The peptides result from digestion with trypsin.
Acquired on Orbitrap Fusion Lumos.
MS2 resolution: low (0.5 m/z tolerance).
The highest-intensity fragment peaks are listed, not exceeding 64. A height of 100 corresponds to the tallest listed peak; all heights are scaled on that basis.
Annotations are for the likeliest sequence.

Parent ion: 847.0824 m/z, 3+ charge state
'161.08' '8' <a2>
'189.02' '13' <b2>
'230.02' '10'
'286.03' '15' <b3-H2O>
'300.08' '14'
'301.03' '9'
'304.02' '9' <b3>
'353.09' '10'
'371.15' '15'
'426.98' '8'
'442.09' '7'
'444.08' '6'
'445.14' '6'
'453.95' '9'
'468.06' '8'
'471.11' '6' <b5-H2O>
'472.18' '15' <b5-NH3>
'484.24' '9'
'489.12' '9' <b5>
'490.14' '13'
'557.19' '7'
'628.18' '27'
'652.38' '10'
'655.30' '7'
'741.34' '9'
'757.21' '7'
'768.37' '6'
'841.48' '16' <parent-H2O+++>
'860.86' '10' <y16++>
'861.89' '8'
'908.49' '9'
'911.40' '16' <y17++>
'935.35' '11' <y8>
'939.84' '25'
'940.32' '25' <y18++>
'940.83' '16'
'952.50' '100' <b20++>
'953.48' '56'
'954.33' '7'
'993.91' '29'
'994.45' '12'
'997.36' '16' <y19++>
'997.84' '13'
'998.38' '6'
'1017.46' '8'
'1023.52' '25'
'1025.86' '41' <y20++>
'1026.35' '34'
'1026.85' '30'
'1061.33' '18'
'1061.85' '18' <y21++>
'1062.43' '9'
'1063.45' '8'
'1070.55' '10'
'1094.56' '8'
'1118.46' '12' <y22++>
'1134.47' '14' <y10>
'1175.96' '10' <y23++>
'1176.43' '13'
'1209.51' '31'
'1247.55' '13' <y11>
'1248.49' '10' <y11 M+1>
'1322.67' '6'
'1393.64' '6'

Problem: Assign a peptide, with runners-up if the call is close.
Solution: TSDNAGDGTTTATVLAQSIVREGM(ox)K
How sure: almost certain

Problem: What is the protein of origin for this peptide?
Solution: Chaperonin GroEL (groEL, Q0KDR7), residues 81 to 105.

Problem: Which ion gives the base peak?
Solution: The ion observed at m/z 952.50 is b20++. It represents the first 20 residues (TSDNAGDGTTTATVLAQSIV), charge 2+.

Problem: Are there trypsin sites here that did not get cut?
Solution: 1, located after R21.

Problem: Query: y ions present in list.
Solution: y8, y10, y11, y16, y17, y18, y19, y20, y21, y22 and y23.